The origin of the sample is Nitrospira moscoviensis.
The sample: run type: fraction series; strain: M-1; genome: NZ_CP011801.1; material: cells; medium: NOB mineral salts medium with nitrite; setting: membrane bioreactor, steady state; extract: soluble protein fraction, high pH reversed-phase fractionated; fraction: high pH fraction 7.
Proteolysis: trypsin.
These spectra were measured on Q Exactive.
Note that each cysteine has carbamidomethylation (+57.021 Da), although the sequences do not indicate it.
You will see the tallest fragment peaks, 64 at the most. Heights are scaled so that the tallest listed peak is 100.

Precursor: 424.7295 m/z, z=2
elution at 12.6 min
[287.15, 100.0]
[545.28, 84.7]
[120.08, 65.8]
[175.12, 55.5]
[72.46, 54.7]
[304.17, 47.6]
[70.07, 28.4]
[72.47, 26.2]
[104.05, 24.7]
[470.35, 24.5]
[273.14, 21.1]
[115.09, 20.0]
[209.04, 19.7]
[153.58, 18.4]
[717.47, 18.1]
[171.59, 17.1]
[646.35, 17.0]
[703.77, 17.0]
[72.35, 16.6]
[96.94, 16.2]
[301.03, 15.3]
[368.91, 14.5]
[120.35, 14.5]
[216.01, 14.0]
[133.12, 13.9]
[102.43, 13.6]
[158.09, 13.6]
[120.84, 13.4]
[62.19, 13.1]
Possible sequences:
* FRPAAMR [about even]
Precursor neutral mass: 847.444 Da
Annotation:
b2-NH3	287.15
y5	545.28
immonium F	120.08
y1	175.12
b2	304.17
immonium P	70.07
immonium M	104.05
y5²⁺	273.14
y1-NH3	158.09